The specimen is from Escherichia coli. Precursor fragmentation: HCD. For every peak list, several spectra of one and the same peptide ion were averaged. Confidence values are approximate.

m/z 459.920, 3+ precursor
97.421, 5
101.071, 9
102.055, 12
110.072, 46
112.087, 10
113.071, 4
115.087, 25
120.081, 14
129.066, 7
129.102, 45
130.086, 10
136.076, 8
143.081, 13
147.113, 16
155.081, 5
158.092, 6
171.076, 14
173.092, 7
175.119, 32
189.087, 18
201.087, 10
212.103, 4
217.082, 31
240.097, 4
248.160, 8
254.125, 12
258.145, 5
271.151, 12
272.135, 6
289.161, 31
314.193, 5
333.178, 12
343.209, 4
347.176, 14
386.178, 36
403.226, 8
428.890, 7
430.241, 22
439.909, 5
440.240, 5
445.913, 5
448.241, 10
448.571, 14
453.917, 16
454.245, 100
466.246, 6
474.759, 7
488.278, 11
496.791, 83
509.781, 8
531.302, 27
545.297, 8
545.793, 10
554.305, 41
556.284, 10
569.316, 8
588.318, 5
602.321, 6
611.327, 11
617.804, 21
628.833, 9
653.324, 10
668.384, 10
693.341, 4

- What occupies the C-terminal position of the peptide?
  It is arginine (R).

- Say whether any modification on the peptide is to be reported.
  Yes; deamidation on N3.

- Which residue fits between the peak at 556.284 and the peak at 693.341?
  The spacing comes out at 137.057. That corresponds to histidine (H), residue mass 137.059.

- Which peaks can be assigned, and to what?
  110.072 → H immonium
112.087 → R-NH3 immonium
158.092 → y1-NH3+
175.119 → y1+
254.125 → b2-NH3+
271.151 → b2+
272.135 → internal RN(deam)
343.209 → y6++
347.176 → b6++
386.178 → b3+
403.226 → y7-NH3++
430.241 → y4+
453.917 → precursor-H2O+++
454.245 → precursor-NH3+++
466.246 → b8-NH3++
474.759 → b8++
488.278 → y9-NH3++
496.791 → y9++
545.297 → y10-H2O++
545.793 → y10-NH3++
554.305 → y10++
556.284 → b5+
569.316 → y5-NH3+
602.321 → b11++
668.384 → y6-NH3+
693.341 → b6+

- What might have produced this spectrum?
  NRN(deam)GLHVRPASR, 99%